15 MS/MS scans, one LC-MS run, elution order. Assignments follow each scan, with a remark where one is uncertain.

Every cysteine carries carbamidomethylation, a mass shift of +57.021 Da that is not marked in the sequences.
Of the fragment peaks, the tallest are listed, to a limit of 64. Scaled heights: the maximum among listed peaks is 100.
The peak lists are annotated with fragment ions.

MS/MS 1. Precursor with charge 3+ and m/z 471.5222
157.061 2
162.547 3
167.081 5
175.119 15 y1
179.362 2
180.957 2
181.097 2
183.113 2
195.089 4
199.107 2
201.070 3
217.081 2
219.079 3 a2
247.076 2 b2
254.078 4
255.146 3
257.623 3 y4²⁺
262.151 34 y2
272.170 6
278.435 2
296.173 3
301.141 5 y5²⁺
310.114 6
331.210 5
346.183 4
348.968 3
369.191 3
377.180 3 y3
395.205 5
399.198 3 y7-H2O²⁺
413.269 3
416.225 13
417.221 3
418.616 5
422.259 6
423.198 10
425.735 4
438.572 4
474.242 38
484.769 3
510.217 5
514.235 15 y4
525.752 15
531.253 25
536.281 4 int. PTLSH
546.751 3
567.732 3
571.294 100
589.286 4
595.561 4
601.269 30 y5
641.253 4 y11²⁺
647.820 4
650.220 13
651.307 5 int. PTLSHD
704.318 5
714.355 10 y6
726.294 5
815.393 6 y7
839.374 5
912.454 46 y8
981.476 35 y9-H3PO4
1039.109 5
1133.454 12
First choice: MDSS[Phospho]PTLSHDSR - likely, 75%; else MDS[Phospho]SPTLSHDSR - unlikely, 25%

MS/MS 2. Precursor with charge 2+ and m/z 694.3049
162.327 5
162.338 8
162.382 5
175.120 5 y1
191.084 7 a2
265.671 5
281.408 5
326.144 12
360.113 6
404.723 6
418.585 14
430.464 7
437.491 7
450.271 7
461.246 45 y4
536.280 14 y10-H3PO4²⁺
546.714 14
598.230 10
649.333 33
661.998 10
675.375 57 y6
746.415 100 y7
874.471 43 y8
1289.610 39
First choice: SMS[Phospho]QQATIASQR - probable, 90%; else S[Phospho]MSQQATIASQR - unlikely, 10%

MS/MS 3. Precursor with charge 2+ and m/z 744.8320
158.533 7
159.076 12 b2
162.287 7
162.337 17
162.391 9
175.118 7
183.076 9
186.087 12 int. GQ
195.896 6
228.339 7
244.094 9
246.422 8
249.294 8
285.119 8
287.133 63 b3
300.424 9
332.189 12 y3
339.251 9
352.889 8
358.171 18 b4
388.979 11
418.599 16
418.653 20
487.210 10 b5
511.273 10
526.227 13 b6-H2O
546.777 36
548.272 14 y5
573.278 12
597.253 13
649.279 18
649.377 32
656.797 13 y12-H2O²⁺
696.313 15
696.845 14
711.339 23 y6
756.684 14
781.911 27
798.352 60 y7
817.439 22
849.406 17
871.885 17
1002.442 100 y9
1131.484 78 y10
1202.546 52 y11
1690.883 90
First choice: TGQAEGFSYTDANK - confident, 99%

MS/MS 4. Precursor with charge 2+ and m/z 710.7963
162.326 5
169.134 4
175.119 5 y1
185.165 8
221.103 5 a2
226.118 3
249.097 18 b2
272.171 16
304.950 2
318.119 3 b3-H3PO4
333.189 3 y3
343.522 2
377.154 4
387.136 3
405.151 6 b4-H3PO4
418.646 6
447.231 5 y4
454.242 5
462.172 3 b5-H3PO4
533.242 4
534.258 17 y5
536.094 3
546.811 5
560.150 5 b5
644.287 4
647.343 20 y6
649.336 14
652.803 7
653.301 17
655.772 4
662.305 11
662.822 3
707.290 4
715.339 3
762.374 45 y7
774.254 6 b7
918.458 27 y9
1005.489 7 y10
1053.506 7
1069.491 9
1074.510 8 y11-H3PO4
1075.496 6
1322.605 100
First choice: [Gln->pyro-Glu]-QHS[Phospho]SGVDLSNSAR - probable, 95%

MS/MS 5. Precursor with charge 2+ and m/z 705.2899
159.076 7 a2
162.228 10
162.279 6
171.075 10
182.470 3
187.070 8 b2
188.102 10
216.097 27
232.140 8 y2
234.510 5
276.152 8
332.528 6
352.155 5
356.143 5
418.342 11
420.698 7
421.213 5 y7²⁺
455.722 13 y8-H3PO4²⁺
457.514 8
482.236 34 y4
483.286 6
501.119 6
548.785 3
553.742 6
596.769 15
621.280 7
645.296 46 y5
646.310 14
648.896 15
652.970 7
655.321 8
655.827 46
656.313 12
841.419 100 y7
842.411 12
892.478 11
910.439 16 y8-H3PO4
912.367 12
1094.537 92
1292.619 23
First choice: DASQS[Phospho]PVYSYGR - confident, 99%

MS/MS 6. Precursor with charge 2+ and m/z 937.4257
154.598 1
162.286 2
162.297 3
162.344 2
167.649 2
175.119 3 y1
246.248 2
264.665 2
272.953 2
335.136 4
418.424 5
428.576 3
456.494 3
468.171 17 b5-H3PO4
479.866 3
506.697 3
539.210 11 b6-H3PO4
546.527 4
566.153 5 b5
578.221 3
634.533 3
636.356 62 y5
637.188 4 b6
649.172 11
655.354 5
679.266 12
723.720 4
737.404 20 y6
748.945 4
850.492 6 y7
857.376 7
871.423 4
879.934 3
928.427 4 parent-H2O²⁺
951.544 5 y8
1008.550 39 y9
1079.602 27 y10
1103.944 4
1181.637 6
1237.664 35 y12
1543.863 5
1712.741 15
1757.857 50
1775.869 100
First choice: [Gln->pyro-Glu]-QAST[Phospho]DAGTAGTLTPQHVR - possible, 55%; else [Gln->pyro-Glu]-QAS[Phospho]TDAGTAGTLTPQHVR - possible, 40%

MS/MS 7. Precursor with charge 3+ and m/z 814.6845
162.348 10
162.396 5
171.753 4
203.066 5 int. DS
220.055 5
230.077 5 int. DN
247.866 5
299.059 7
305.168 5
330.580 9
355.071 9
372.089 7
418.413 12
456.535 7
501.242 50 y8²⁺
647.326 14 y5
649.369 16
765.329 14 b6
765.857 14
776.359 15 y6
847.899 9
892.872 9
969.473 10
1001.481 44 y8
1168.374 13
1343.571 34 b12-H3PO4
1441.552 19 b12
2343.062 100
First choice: RIS[Phospho]DNVDSVEMDPQEHSFTR - possible, 55%

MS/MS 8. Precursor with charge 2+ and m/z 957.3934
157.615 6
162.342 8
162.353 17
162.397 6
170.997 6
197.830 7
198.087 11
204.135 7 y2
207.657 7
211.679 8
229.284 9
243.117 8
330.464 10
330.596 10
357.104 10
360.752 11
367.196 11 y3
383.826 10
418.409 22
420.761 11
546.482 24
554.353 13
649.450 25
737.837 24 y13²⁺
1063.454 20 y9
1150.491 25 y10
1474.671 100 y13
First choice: GS[Phospho]SQPNLSTSYSEEYGK - possible, 55%; else GSS[Phospho]QPNLSTSYSEEYGK - unlikely, 30%

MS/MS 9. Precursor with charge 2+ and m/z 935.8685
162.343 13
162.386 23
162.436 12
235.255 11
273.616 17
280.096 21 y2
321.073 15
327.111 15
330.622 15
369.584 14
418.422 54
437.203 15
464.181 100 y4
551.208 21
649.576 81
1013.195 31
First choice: RLSQSSLES[Phospho]ATS[Phospho]PSCT - unlikely, 10%; else RLSQS[Phospho]SLESATS[Phospho]PSCT - unlikely, 5%; else RLSQSS[Phospho]LESATS[Phospho]PSCT - unlikely, 5%; else RLS[Phospho]QSSLESATS[Phospho]PSCT - unlikely, 5%

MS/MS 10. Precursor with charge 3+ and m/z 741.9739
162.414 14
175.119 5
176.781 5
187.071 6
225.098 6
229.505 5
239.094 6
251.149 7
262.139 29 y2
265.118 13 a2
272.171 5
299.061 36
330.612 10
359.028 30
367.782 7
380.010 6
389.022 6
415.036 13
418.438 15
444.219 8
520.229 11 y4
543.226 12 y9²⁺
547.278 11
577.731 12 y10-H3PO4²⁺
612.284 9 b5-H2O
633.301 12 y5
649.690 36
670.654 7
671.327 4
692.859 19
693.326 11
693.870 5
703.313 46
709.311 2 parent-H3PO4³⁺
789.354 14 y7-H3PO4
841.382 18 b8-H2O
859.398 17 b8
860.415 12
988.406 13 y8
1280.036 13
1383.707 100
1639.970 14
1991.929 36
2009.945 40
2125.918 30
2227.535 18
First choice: EYLHSAGTIS[Phospho]PTSS[Phospho]LEEDK - possible, 40%; else EYLHSAGTIS[Phospho]PTS[Phospho]SLEEDK - possible, 40%; else EYLHSAGTIS[Phospho]PT[Phospho]SSLEEDK - unlikely, 5%

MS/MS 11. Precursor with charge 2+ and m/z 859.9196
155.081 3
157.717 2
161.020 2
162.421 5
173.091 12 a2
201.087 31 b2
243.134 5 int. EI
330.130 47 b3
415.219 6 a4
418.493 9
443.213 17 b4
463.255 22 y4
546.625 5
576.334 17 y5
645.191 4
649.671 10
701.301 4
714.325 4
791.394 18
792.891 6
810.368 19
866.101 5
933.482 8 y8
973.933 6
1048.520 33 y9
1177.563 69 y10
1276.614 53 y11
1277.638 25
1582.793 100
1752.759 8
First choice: AEEIVEDDEILSQTK - confident, 99%

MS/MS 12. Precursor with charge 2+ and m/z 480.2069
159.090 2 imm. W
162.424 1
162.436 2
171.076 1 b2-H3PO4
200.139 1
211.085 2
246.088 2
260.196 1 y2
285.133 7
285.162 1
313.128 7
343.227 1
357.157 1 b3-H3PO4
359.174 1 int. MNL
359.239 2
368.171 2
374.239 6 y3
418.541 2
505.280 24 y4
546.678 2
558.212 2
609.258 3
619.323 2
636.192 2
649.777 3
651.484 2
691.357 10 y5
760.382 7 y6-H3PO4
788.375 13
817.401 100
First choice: TS[Phospho]WMNLK - probable, 85%; else T[Phospho]SWMNLK - unlikely, 15%

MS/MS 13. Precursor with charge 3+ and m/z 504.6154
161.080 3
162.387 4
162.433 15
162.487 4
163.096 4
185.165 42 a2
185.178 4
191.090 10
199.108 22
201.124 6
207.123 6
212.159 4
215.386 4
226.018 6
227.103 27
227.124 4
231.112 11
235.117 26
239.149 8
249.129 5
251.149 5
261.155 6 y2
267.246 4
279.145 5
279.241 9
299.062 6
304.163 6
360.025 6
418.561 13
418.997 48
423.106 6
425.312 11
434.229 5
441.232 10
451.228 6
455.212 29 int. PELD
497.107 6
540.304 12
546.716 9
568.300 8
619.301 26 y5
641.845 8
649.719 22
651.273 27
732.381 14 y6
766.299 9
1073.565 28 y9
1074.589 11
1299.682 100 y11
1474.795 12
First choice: LVPELDLLDDKNK - probable, 90%

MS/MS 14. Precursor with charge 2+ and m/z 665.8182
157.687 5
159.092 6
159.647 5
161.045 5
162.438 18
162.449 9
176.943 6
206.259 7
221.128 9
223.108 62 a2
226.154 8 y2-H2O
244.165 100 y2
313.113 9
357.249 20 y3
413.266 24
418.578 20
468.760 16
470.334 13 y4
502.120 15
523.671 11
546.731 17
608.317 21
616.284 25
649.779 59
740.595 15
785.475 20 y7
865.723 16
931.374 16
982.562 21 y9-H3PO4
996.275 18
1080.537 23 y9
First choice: SYS[Phospho]QDTVLLPK - probable, 95%

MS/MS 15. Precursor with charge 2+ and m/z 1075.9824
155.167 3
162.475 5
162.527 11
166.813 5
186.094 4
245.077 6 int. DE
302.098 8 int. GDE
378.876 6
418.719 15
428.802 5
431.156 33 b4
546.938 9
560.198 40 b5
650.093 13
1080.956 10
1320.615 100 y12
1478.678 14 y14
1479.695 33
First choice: [Gln->pyro-Glu]-QFGDEIGTPASTGFEYSSFK - possible, 60%

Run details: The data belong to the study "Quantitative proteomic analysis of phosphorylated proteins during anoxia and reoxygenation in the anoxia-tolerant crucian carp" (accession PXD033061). Source organism: Carassius carassius. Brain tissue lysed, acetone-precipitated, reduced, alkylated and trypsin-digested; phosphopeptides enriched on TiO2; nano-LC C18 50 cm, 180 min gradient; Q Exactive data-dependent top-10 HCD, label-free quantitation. Recorded for this sample: material: brain; extract: phosphopeptides (TiO2 enrichment). Protease used: trypsin. For these measurements the instrument was Q Exactive.